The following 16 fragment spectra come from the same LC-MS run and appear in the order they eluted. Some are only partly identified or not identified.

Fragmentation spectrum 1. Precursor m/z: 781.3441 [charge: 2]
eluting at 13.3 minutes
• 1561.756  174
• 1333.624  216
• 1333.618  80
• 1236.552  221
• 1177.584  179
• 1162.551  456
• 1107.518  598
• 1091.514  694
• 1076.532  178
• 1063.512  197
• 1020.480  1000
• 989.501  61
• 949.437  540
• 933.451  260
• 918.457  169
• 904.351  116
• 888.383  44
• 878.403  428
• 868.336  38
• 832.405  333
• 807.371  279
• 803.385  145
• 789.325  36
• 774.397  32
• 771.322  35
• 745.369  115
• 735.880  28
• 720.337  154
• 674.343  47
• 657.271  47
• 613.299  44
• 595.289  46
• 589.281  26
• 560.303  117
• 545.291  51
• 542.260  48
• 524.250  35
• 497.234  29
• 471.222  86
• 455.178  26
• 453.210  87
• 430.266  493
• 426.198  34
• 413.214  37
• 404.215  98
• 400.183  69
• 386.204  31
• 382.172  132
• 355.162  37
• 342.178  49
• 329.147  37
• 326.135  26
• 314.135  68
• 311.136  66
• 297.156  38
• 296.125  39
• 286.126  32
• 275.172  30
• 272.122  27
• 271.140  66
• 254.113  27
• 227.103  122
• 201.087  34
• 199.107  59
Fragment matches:
m/z 201.087: a2
m/z 296.125: internal-PES-H2O
m/z 314.135: internal-PES
m/z 326.135: b3
m/z 430.266: y4
m/z 455.178: b4
m/z 545.291: y5
m/z 674.343: y6
m/z 745.369: y7
m/z 832.405: y8
m/z 933.451: y9
m/z 1020.480: y10
m/z 1107.518: y11
m/z 1236.552: y12
m/z 1333.618: y13
Peptide: [+27.9949]-AEPESSTSAEDPSVK
ID confidence: fairly confident, 85%
Cleavages seen: 10 of 14 | Species: Chlamydomonas reinhardtii | Neutral mass: 1560.674 Da

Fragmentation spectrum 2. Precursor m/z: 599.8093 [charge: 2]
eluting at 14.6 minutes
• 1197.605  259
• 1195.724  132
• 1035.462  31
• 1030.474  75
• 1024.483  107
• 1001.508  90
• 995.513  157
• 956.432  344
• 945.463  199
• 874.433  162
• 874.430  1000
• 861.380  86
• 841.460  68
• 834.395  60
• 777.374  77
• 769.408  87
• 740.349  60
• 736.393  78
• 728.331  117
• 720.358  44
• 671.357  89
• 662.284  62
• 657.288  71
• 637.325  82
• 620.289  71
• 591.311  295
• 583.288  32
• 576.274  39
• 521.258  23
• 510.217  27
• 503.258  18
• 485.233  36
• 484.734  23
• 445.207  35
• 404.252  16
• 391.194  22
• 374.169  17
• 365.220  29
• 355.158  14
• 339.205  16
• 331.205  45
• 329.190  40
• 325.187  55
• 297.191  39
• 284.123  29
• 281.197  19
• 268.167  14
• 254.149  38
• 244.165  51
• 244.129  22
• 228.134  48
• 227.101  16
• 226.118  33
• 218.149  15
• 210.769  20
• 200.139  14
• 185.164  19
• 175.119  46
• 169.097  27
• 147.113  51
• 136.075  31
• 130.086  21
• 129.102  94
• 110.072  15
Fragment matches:
m/z 129.102: a1
m/z 130.086: y1-NH3
m/z 147.113: y1
m/z 169.097: internal-PA
m/z 200.139: y2-H2O
m/z 218.149: y2
m/z 226.118: internal-APG
m/z 227.101: internal-EP
m/z 254.149: b2
m/z 284.123: internal-PGE
m/z 297.191: a3
m/z 325.187: b3
m/z 355.158: internal-APGE
m/z 365.220: y3
m/z 374.169: internal-PEF
m/z 445.207: internal-PEFA
m/z 510.217: internal-PGEPE
m/z 591.311: y5
m/z 657.288: internal-PGEPEF
m/z 720.358: y6
m/z 777.374: y7
m/z 834.395: b8
m/z 874.430: y8
m/z 945.463: y9
m/z 1035.462: b10-NH3
Peptide: K[+27.9949]PAPGEPEFAK
ID confidence: tentative, 55%
Next best: [+27.9949]-KPAPGEPEFAK [doubtful, 25%]
Neutral mass: 1197.604 Da

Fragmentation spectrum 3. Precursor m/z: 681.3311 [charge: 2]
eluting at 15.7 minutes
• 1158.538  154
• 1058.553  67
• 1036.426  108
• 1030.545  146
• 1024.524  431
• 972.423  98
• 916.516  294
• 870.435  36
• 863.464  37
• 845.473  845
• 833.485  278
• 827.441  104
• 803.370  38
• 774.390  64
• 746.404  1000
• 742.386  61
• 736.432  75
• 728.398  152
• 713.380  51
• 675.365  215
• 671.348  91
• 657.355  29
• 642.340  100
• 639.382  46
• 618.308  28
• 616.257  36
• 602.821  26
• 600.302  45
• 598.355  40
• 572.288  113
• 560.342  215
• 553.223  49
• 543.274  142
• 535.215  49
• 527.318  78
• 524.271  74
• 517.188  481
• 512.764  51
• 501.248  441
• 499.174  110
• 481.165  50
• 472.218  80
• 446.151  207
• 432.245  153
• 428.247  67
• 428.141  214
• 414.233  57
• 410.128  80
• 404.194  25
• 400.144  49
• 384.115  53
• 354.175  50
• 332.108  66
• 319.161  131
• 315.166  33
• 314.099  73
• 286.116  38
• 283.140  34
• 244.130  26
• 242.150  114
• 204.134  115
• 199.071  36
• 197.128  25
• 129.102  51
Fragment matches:
m/z 129.102: y1-H2O
m/z 199.071: b2-H2O
m/z 204.134: y2
m/z 242.150: internal-AVA
m/z 244.130: internal-DK
m/z 314.099: b3-H2O
m/z 315.166: internal-ADK
m/z 319.161: y3
m/z 332.108: b3
m/z 414.233: y4-H2O
m/z 428.141: b4-H2O
m/z 432.245: y4
m/z 446.151: b4
m/z 499.174: b5-H2O
m/z 517.188: b5
m/z 560.342: y5
m/z 616.257: b6
m/z 657.355: y6-H2O
m/z 675.365: y6
m/z 728.398: y7-H2O
m/z 746.404: y7
m/z 845.473: y8
m/z 916.516: y9
m/z 1030.545: y10
Peptide: [+27.9949]-TSDNAVADKIDGK
ID confidence: fairly confident, 90%
Cleavages seen: 9 of 12 | Species: Chlamydomonas reinhardtii | Neutral mass: 1360.648 Da

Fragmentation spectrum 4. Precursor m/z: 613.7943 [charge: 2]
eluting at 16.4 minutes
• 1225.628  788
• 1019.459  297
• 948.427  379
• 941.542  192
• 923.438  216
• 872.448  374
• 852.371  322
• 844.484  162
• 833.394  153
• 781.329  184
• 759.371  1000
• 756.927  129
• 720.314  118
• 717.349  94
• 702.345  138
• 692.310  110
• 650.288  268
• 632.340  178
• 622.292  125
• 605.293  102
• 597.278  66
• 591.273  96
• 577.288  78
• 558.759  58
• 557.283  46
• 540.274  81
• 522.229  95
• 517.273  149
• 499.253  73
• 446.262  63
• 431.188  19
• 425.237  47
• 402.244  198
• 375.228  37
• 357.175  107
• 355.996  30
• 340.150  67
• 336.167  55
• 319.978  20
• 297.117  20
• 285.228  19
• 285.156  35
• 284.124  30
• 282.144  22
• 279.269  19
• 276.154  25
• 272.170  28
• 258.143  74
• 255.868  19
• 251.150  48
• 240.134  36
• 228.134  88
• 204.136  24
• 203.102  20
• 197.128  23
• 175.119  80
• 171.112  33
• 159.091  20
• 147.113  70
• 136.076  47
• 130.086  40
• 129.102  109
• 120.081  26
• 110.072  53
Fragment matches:
m/z 110.072: H immonium
m/z 129.102: y1-H2O
m/z 130.086: y1-NH3
m/z 147.113: y1
m/z 251.150: a2
m/z 258.143: y2-H2O
m/z 276.154: y2
m/z 336.167: b3
m/z 375.228: y3
m/z 446.262: y4
m/z 522.229: b5
m/z 622.292: a6
m/z 650.288: b6
m/z 781.329: b7
m/z 852.371: b8
Peptide: [+27.9949]-LHGADQMAVEK
ID confidence: leaning, 65%
Neutral mass: 1225.574 Da

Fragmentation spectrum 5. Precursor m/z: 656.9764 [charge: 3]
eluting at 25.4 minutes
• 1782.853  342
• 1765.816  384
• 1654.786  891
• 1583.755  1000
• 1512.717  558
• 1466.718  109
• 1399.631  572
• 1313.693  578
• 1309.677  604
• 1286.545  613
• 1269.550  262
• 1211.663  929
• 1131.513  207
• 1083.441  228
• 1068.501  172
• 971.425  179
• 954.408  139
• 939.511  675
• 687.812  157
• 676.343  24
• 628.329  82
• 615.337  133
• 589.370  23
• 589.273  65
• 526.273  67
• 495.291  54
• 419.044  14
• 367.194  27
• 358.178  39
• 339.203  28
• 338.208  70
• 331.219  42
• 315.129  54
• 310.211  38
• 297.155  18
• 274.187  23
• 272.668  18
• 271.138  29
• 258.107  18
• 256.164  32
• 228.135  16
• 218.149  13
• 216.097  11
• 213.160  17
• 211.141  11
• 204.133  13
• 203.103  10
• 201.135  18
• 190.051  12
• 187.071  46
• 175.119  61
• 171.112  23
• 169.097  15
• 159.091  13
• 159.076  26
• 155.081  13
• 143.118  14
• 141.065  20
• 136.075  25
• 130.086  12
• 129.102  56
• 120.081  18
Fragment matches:
m/z 159.076: a2
m/z 159.091: W immonium
m/z 175.119: y1
m/z 187.071: b2
m/z 256.164: internal-AAL
m/z 258.107: internal-EQ
m/z 271.138: internal-QAA
m/z 315.129: b3
m/z 331.219: y2
m/z 954.408: y8-NH3
m/z 971.425: y8
m/z 1083.441: y9-NH3
m/z 1286.545: y10
m/z 1399.631: y11
m/z 1512.717: y12
m/z 1583.755: y13
m/z 1654.786: y14
m/z 1765.816: y15-NH3
m/z 1782.853: y15
Peptide: GEQAALIWEGND[-18.0106]ENERR
ID confidence: tentative, 60%
Next best: GEQAALIWEGNDENE[-18.0106]RR [doubtful, 10%]; GEQAALIWEGNDE[-18.0106]NERR [doubtful, 10%]
Species: Chlamydomonas reinhardtii | Neutral mass: 1967.907 Da

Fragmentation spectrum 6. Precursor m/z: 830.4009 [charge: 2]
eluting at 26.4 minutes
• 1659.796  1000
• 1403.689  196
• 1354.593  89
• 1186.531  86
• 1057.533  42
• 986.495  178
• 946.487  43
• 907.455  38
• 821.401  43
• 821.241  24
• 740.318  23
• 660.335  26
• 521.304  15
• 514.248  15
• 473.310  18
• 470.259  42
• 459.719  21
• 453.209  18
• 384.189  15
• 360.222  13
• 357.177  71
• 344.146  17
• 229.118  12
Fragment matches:
m/z 229.118: a2
m/z 344.146: b3
m/z 459.719: y7²⁺
m/z 514.248: b5
m/z 821.401: prec-H2O²⁺
m/z 1186.531: y10-NH3
m/z 1403.689: y12
m/z 1659.796: prec
Peptide: [+27.9949]-LDSIGVENTEENRR
ID confidence: tentative, 40%
Neutral mass: 1658.787 Da

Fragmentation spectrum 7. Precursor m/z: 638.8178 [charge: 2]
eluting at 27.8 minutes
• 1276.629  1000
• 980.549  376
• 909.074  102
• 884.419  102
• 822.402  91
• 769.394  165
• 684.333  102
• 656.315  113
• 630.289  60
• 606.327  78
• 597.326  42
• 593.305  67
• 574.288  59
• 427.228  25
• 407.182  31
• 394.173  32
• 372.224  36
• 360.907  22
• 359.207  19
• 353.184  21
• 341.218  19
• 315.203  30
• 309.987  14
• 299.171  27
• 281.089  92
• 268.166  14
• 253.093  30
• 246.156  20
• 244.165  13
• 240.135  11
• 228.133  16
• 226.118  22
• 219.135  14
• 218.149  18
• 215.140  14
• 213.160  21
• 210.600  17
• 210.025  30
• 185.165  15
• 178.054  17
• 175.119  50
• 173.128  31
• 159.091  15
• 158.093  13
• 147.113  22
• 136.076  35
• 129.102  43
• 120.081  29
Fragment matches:
m/z 120.081: F immonium
m/z 158.093: y1-NH3
m/z 175.119: y1
m/z 246.156: y2
m/z 427.228: b3
m/z 593.305: y5
m/z 684.333: b6
m/z 884.419: b8
m/z 1276.629: prec
Peptide: [+27.9949]-RLEAADEAFAR
ID confidence: doubtful, 35%
Neutral mass: 1275.621 Da

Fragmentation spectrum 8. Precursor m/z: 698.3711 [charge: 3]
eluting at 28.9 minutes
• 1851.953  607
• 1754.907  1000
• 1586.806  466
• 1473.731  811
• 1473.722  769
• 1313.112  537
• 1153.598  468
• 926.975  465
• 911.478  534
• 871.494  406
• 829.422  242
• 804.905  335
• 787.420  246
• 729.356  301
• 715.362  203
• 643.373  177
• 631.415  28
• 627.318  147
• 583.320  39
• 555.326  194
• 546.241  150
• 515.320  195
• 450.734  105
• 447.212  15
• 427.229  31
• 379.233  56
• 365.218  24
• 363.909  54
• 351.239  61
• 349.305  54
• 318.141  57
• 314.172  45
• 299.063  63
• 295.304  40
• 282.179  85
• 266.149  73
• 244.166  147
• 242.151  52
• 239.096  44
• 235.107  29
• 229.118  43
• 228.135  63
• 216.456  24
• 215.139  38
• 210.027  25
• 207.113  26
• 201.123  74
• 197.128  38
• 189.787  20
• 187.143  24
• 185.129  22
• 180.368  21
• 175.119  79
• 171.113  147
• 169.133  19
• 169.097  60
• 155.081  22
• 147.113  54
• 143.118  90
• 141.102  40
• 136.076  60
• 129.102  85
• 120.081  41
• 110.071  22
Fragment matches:
m/z 129.102: y1-H2O
m/z 143.118: a2
m/z 147.113: y1
m/z 171.113: b2
m/z 242.151: b3
m/z 244.166: y2
m/z 266.149: internal-APP
m/z 282.179: internal-LAP
m/z 379.233: internal-LAPP
m/z 643.373: y6
m/z 829.422: y16²⁺
m/z 1473.731: y14
m/z 1586.806: y15
m/z 1754.907: y17
m/z 1851.953: y18
Peptide: GLAPPALPQSDAPNVAAEKPK with a sodium ion in place of a proton (+21.982 Da) (unlocalised)
ID confidence: tentative, 40%
Neutral mass: 2092.091 Da

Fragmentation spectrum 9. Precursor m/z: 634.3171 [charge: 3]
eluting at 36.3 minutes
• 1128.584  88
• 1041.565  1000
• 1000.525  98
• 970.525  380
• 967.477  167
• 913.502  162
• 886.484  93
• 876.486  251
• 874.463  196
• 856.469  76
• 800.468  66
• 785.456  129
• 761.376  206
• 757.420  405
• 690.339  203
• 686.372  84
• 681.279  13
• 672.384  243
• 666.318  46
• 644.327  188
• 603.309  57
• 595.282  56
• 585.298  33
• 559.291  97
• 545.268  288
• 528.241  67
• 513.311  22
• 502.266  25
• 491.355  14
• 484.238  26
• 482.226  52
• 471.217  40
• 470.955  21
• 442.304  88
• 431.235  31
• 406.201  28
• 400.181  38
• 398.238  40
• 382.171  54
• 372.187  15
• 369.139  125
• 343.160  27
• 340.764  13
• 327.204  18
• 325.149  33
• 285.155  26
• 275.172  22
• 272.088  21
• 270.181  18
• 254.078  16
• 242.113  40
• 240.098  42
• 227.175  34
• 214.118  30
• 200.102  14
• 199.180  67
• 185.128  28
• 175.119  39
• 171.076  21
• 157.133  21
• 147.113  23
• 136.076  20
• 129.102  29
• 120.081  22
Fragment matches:
m/z 129.102: y1-H2O
m/z 147.113: y1
m/z 171.076: b2
m/z 200.102: internal-GAA
m/z 214.118: a3
m/z 242.113: b3
m/z 275.172: y3
m/z 285.155: internal-AAAA
m/z 325.149: b4-H2O
m/z 343.160: b4
m/z 372.187: y8-H2O²⁺
m/z 382.171: b5-H2O
m/z 400.181: b5
m/z 471.217: b6
m/z 585.298: y6-H2O
m/z 595.282: b8-H2O
m/z 603.309: y6
m/z 666.318: b9-H2O
m/z 690.339: y7
m/z 761.376: y8
m/z 874.463: y9
Peptide: [+27.9949]-AAATGAAAAAGSQLASAQEAGK
ID confidence: fairly confident, 85%
Cleavages seen: 11 of 21 | Species: Chlamydomonas reinhardtii | Neutral mass: 1899.929 Da

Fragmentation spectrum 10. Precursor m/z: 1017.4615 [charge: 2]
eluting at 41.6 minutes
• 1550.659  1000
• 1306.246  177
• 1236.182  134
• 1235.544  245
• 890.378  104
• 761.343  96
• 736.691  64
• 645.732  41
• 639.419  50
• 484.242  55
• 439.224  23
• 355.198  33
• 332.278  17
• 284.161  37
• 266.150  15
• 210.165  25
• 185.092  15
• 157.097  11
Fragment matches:
m/z 157.097: a2
m/z 185.092: b2
m/z 266.150: b3-H2O
m/z 284.161: b3
m/z 355.198: b4
m/z 484.242: b5
m/z 761.343: y8
m/z 890.378: y9
Peptide: SPVAEPFAMDVESQSSD[-18.0106]GAK
ID confidence: doubtful, 20%
Next best: SPVAEPFAMDVES[-18.0106]QSSDGAK [doubtful, 5%]; SPVAEPFAMDVESQS[-18.0106]SDGAK [doubtful, 5%]; SPVAEPFAMDVESQSS[-18.0106]DGAK [doubtful, 5%]
Neutral mass: 2032.908 Da

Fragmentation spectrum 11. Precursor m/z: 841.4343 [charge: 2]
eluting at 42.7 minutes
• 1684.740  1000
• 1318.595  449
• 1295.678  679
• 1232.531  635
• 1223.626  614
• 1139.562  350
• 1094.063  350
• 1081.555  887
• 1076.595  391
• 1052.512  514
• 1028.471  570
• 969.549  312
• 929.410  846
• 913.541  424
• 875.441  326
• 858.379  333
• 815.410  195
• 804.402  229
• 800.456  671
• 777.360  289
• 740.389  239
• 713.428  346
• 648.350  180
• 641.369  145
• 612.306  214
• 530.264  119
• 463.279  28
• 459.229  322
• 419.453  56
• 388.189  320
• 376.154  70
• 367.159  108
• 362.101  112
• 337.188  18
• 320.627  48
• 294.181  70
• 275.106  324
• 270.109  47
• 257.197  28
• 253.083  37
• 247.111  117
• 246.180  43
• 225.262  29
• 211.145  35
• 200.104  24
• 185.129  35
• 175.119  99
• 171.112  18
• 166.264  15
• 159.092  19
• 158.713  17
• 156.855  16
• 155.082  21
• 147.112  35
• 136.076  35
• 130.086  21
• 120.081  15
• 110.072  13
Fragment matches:
m/z 110.072: H immonium
m/z 130.086: y1-NH3
m/z 147.112: y1
m/z 200.104: internal-AAG
m/z 246.180: y2
m/z 247.111: a2
m/z 275.106: b2
m/z 388.189: b3
m/z 459.229: b4
m/z 530.264: b5
m/z 740.389: y6
m/z 1081.555: y10
m/z 1223.626: y12
Peptide: [+27.9949]-M[+15.9949]VLAAAGAVNHDELVK
ID confidence: leaning, 75%
Neutral mass: 1680.854 Da

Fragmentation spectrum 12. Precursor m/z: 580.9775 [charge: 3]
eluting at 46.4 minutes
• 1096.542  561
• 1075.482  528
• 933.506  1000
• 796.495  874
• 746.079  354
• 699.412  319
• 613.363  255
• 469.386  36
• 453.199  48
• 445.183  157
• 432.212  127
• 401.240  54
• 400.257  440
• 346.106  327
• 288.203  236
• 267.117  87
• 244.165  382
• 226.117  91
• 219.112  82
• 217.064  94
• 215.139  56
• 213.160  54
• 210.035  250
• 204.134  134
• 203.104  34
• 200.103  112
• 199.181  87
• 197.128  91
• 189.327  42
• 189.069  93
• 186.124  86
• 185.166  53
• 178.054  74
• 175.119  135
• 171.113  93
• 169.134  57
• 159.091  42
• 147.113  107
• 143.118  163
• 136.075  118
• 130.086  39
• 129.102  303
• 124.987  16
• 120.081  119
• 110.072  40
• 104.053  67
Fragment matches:
m/z 104.053: M immonium
m/z 129.102: y1-H2O
m/z 130.086: y1-NH3
m/z 147.113: y1
m/z 186.124: y2-H2O
m/z 189.069: a2
m/z 204.134: y2
m/z 217.064: b2
m/z 346.106: b3
m/z 400.257: y4
m/z 796.495: y8
Peptide: [+27.9949]-GMEVVDTGKPLSVPVGK
ID confidence: doubtful, 35%
Neutral mass: 1739.911 Da

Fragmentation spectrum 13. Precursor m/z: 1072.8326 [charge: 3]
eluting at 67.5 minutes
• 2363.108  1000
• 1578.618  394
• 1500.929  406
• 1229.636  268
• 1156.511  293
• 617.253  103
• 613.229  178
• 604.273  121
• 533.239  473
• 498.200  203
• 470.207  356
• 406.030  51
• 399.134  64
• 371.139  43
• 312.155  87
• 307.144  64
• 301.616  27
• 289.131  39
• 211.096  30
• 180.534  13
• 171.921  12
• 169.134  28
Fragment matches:
m/z 289.131: y2-H2O
m/z 307.144: y2
m/z 312.155: internal-PVD
m/z 371.139: a4
m/z 399.134: b4
m/z 470.207: a5
m/z 498.200: b5
m/z 533.239: y4
m/z 604.273: y5
m/z 613.229: b6
m/z 617.253: internal-PAC[+57.0215]C[+57.0215]K
m/z 2363.108: y20
Peptide: C[+39.9949]TGPVDLQPAC[+57.0215]C[+57.0215]KPNLSKLEFDVAPEC[+57.0215]K
ID confidence: doubtful, 35%
Neutral mass: 3215.476 Da

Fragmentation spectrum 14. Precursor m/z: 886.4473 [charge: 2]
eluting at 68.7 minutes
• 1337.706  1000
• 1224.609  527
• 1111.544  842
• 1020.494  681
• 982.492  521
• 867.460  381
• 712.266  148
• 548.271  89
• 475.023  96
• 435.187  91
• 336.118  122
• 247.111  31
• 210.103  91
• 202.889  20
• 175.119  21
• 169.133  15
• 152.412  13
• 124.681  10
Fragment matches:
m/z 175.119: y1
m/z 336.118: b3
m/z 435.187: b4
m/z 548.271: b5
m/z 867.460: y9
m/z 982.492: y10
m/z 1111.544: y11
m/z 1224.609: y12
m/z 1337.706: y13
Peptide: DYGVLIEDGPD[-18.0106]AGVTLR
ID confidence: doubtful, 30%
Next best: DYGVLIEDGPDAGVT[-18.0106]LR [doubtful, 5%]
Neutral mass: 1770.880 Da

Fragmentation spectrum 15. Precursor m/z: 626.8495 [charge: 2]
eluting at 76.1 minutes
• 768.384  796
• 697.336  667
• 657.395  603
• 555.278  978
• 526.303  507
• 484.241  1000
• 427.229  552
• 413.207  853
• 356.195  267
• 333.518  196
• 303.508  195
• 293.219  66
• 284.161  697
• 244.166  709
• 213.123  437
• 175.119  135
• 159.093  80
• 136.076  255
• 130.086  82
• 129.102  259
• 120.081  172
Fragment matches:
m/z 129.102: y1-H2O
m/z 130.086: y1-NH3
m/z 213.123: b2
m/z 244.166: y2
m/z 284.161: b3
m/z 413.207: b4
m/z 484.241: b5
m/z 555.278: b6
m/z 768.384: b9
Peptide: [+27.9949]-LAAEAAAAAAAVPK
ID confidence: fairly confident, 90%
Cleavages seen: 7 of 13 | Species: Chlamydomonas reinhardtii | Neutral mass: 1251.684 Da

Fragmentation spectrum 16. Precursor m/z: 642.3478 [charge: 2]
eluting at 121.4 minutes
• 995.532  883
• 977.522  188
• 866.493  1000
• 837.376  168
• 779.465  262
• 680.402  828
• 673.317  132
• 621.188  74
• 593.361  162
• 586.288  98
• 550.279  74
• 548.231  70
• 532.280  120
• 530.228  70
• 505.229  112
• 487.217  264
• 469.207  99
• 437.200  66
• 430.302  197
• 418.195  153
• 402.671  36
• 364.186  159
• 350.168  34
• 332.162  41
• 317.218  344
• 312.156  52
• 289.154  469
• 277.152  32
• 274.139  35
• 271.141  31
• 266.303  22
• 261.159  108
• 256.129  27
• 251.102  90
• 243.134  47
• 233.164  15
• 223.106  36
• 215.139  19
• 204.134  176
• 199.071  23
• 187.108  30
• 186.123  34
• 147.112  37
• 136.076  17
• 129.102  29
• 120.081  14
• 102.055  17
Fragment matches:
m/z 102.055: E immonium
m/z 120.081: F immonium
m/z 129.102: y1-H2O
m/z 136.076: Y immonium
m/z 147.112: y1
m/z 186.123: y2-H2O
m/z 187.108: y2-NH3
m/z 204.134: y2
m/z 215.139: internal-LE-CO
m/z 223.106: internal-SY-CO
m/z 243.134: internal-LE
m/z 251.102: internal-SY
m/z 256.129: internal-SVS-H2O
m/z 261.159: a2
m/z 271.141: b2-H2O
m/z 274.139: internal-SVS
m/z 277.152: internal-YL
m/z 289.154: b2
m/z 317.218: y3
m/z 332.162: internal-VSY-H2O
m/z 350.168: internal-VSY
m/z 364.186: internal-SYL
m/z 418.195: b3
m/z 430.302: y4
m/z 437.200: internal-SVSY
m/z 487.217: b4-H2O
m/z 505.229: b4
m/z 586.288: b5-H2O
m/z 593.361: y5
m/z 673.317: b6-H2O
m/z 680.402: y6
m/z 779.465: y7
m/z 866.493: y8
m/z 977.522: y9-H2O
m/z 995.532: y9
Peptide: [+27.9949]-FLESVSYLLGK
ID confidence: fairly confident, 85%
Cleavages seen: 9 of 10 | Species: Chlamydomonas reinhardtii | Neutral mass: 1282.681 Da

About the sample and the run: Source species: Chlamydomonas reinhardtii. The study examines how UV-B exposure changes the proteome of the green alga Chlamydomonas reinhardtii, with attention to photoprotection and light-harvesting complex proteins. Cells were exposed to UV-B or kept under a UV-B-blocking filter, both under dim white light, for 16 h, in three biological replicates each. Conditions of this sample: material: cells, membrane-enriched pellet; treatment: UV-B; time: 16 h; medium: High Salt Medium. Proteins were proteolysed with trypsin. Source instrument: Q Exactive HF.